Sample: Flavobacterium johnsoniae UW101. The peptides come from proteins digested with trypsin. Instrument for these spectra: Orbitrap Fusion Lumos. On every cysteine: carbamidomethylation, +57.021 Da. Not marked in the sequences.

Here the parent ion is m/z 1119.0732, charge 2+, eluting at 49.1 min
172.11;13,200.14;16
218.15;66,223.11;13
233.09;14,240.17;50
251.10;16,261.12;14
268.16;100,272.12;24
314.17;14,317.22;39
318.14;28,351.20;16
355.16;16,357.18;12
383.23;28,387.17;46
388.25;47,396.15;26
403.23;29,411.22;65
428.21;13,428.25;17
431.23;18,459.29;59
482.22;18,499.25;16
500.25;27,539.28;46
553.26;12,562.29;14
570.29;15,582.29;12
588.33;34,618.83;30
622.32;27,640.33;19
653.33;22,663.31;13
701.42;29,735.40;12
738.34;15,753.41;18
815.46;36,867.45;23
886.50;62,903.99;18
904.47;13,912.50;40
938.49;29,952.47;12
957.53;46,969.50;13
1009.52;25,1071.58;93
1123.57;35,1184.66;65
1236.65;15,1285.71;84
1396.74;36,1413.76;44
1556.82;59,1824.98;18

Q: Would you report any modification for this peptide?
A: Yes, modified as follows: methylation on E7.

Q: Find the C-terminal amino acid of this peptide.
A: Lysine (K).

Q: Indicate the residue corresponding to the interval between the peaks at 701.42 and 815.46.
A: Between the peaks lies a gap of 114.04, matching asparagine (N), for which the residue mass is 114.04.

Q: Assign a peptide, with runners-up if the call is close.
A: YSYPGIE(me)QTLNAANLEAAVAK, probability 0.90

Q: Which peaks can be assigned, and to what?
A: 218.15 = y2, 317.22 = y3, 388.25 = y4, 459.29 = y5, 588.33 = y6, 701.42 = y7, 815.46 = y8, 886.50 = y9, 957.53 = y10, 1071.58 = y11, 1184.66 = y12, 1285.71 = y13, 1413.76 = y14, 1556.82 = y15, 912.50 = y18²⁺, 251.10 = b2, 200.14 = y2-H2O, 1396.74 = y14-NH3, 903.99 = y18-NH3²⁺, 233.09 = b2-H2O, 396.15 = b3-H2O, 663.31 = b6-H2O, 223.11 = a2, 261.12 = int(YP), 268.16 = int(PGI), 272.12 = int(E(me)Q), 314.17 = int(GIE(me)), 318.14 = int(YPG), 357.18 = int(NLE), 411.22 = int(PGIE(me)), 428.21 = int(ANLE), 431.23 = int(YPGI), 539.28 = int(PGIE(me)Q), 640.33 = int(PGIE(me)QT)

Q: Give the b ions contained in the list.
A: b2.

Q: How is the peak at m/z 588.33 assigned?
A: That's y6 at m/z 588.33, in other words the last 6 residues (EAAVAK), charge 1+.

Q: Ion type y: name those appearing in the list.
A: y2, y3, y4, y5, y6, y7, y8, y9, y10, y11, y12, y13, y14, y15 and y18.